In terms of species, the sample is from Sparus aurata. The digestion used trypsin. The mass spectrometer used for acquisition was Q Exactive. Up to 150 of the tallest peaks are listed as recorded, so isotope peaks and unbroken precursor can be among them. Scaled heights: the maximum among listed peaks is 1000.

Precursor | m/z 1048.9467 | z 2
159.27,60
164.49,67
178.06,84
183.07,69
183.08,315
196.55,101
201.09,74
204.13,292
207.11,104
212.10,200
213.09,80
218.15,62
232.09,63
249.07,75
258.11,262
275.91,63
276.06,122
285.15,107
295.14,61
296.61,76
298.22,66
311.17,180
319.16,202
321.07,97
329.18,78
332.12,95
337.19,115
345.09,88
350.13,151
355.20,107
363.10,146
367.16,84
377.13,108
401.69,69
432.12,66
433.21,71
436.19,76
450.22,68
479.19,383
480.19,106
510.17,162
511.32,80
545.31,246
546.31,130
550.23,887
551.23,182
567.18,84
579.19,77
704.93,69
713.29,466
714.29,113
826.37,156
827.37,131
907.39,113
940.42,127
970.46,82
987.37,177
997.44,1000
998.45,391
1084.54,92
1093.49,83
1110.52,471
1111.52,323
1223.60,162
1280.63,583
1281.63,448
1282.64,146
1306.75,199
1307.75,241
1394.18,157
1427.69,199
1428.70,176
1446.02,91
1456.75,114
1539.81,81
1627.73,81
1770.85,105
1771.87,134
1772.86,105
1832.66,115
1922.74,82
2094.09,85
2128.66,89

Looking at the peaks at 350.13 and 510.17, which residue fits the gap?
That is a gap of 160.04, so it matches cysteine (C) with carbamidomethylation (residue mass 160.03).

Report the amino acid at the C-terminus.
Residue: lysine (K).

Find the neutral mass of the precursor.
Take the m/z, subtract 1.00728, multiply what remains by 2, and you get 2095.879 Da.

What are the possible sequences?
FSDC(+57.02)C(+57.02)FGLLGNLYAC(+57.02)DGK
ID confidence: 0.99
Competing matches: n/a

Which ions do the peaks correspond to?
204.13 -> y2 +GK, 319.16 -> y3 +D, 479.19 -> y4 +C(+57.02), 550.23 -> y5 +A, 713.29 -> y6 +Y, 826.37 -> y7 +L, 940.42 -> y8 +N, 997.44 -> y9 +G, 1110.52 -> y10 +L, 1223.60 -> y11 +L, 1280.63 -> y12 +G, 1427.69 -> y13 +F, 350.13 -> b3 +FSD, 510.17 -> b4 +C(+57.02), 987.37 -> b8, 1093.49 -> y10-NH3, 332.12 -> b3-H2O, 207.11 -> a2, 276.06 -> internal-DC(+57.02), 285.15 -> internal-LGN, 321.07 -> internal-C(+57.02)C(+57.02), 345.09 -> internal-SDC(+57.02)-H2O, 363.10 -> internal-SDC(+57.02), 480.19 -> y4 iso1, 551.23 -> y5 iso1, 714.29 -> y6 iso1, 827.37 -> y7 iso1, 998.45 -> y9 iso1, 1111.52 -> y10 iso1, 1281.63 -> y12 iso1, 1282.64 -> y12 iso2, 1428.70 -> y13 iso1

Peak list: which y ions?
y2, y3, y4, y5, y6, y7, y8, y9, y10, y11, y12 and y13.